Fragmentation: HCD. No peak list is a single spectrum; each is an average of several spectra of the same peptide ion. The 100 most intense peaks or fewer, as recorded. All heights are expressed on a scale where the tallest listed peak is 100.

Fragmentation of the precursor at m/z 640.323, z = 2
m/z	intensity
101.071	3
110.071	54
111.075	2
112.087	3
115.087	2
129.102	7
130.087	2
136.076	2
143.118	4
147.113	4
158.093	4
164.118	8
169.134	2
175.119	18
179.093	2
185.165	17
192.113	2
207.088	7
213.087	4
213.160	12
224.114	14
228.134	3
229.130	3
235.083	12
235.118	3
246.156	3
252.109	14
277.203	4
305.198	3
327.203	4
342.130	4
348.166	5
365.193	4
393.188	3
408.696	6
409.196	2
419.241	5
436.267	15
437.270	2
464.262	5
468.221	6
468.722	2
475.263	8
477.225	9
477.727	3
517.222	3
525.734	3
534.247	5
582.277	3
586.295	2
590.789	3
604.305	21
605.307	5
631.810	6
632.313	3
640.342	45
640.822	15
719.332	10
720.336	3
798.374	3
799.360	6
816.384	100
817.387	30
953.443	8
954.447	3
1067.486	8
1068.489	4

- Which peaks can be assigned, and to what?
  175.119 y1 +R | 246.156 y2 +A | 475.263 y4 +TQ | 604.305 y5 +E | 719.332 y6 +D | 816.384 y7 +P | 408.696 y7^2 | 953.443 y8 +H | 477.225 y8^2 | 1067.486 y9 +N | 534.247 y9^2 | 590.789 y10^2 +L | 213.160 b2 +VL | 327.203 b3 +N | 464.262 b4 +H | 158.093 y1-NH3 | 229.130 y2-NH3 | 586.295 y5-H2O | 798.374 y7-H2O | 799.360 y7-NH3 | 468.221 y8-H2O^2 | 525.734 y9-NH3^2 | 582.277 y10-NH3^2 | 185.165 a2 | 436.267 a4 | 631.810 precursor-NH3^2 | 213.087 int(PD) | 224.114 int(NH-CO) | 228.134 int(LN) | 235.118 int(HP) | 252.109 int(NH) | 342.130 int(PDE) | 365.193 int(LNH) | 101.071 immonium Q | 110.071 immonium H | 112.087 immonium R-NH3 | 111.075 immonium H isotope | 409.196 y7^2 isotope | 437.270 a4 isotope | 468.722 y8-H2O^2 isotope | 477.727 y8^2 isotope | 605.307 y5 isotope | 632.313 precursor-NH3^2 isotope | 720.336 y6 isotope | 817.387 y7 isotope | 954.447 y8 isotope | 1068.489 y9 isotope

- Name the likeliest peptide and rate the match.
  1. VLNHPDETQAR - 0.99